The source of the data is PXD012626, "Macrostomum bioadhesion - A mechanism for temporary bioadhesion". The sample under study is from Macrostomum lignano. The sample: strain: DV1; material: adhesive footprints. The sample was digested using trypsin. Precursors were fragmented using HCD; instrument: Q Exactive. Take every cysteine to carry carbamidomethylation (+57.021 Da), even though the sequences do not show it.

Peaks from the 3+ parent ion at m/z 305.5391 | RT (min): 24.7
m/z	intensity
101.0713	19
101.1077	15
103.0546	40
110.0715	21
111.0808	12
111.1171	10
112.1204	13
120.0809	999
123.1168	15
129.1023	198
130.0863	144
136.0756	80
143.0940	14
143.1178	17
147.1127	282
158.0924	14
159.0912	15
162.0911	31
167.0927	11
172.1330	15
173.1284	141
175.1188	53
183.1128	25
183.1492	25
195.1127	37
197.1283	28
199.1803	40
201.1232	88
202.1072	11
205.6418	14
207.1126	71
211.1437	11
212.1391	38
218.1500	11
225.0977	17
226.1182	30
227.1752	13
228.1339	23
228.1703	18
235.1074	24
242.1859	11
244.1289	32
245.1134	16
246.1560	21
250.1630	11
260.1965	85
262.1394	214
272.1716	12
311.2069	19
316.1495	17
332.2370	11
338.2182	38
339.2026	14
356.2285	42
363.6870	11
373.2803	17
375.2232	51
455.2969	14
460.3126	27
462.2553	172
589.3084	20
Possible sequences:
  KVQVSIIK [confident, 99%]
Calculated monoisotopic mass: 913.5961 Da; Explained intensity: 26%; Bond coverage: 6 of 7; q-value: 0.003; Order not shown by the fragments: K1-V2
Ions assigned:
* 101.0713 = imm(Q)
* 101.1077 = a1
* 129.1023 = y1-H2O
* 130.0863 = y1-NH3
* 147.1127 = y1
* 211.1437 = b2-NH3
* 228.1703 = b2
* 242.1859 = y2-H2O
* 260.1965 = y2
* 338.2182 = b3-H2O
* 339.2026 = b3-NH3
* 356.2285 = b3
* 373.2803 = y3
* 455.2969 = b4
* 460.3126 = y4